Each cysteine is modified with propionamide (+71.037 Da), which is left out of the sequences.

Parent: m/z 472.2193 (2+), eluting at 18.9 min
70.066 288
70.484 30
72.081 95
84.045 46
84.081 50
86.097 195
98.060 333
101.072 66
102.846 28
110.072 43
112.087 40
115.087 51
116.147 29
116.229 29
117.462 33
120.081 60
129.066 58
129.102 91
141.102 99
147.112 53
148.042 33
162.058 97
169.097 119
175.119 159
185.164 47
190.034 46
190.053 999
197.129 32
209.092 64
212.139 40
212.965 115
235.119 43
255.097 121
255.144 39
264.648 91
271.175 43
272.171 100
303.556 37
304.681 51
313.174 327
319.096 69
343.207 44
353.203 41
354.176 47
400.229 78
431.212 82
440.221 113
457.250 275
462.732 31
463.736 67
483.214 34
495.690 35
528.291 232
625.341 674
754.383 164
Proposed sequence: (+42.01)-M(+15.99)EPAGGAPR
Assignment confidence: secure, 99%
Mods: acetylation on the N-terminus and oxidation on M1
Monoisotopic mass: 942.4229 Da
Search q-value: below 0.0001
Explained peaks: 70.066 (P immonium), 84.045 (E-H2O immonium), 101.072 (int. AG-CO), 112.087 (R-NH3 immonium), 129.066 (int. AG), 141.102 (int. PA-CO), 162.058 (a1), 169.097 (int. PA), 175.119 (y1), 190.053 (b1), 255.097 (b2-CH4SO), 255.144 (y2-NH3), 264.648 (y6++), 272.171 (y2), 313.174 (y7++), 319.096 (b2), 343.207 (y3), 354.176 (int. PAGGA), 400.229 (y4), 440.221 (y5-NH3), 457.250 (y5), 528.291 (y6), 625.341 (y7), 754.383 (y8)

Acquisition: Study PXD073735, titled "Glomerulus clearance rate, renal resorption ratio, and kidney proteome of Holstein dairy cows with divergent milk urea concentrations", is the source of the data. The sample was obtained from Bos taurus. Cleavage enzyme: trypsin. Instrument | Q Exactive HF.